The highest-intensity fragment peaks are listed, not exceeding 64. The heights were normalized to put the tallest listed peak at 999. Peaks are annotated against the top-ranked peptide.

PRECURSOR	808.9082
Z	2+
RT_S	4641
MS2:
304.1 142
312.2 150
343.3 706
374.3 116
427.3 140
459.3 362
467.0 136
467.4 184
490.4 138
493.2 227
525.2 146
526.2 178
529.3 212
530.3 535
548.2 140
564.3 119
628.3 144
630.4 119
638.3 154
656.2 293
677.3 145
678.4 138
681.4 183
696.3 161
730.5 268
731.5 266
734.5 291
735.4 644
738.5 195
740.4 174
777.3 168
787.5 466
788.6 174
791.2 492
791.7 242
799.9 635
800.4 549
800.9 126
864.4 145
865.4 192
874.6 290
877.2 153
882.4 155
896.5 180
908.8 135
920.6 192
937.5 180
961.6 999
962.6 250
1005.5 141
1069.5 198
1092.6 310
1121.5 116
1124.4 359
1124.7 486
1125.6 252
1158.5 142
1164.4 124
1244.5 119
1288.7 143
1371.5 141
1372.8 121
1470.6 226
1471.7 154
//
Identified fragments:
  459.3 y4
  530.3 y5 +A
  730.5 y7 +SI
  787.5 y8 +G
  874.6 y9 +S
  961.6 y10 +S
  1124.7 y11 +Y
  493.2 b4
  656.2 b5 +Y
  1158.5 b11
  1371.5 b13 +NV
  1470.6 b14 +V
  312.2 b3-H2O
  638.3 b5-H2O
  1069.5 b10-H2O
  628.3 a5
  799.9 precursor-H2O^2
  788.6 y8 iso1
  962.6 y10 iso1
  1125.6 y11 iso1
  1471.7 b14 iso1
Hits:
1. ISEYYSSGSIANVVK (confidence 99%)
PTMs: none | Monoisotopic mass: 1615.8094 Da | Protein: AAA+ ATPase domain-containing protein (AB1Y20_007240, A0AB34IX31) | Location: 775-789 | Stretches of unproven order: I1-Y4, S9-I10, N12-V13

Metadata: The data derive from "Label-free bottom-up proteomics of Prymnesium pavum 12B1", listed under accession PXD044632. Taxon: Prymnesium parvum. Recorded for this sample: strain: 12B1; material: lyophilized cell pellet; extract: tryptic peptides (urea/SDS lysate). The enzyme used for digestion was trypsin. For these measurements the instrument was Orbitrap Fusion and fragmentation was done by CID. Fragment m/z values are accurate only to about 0.5.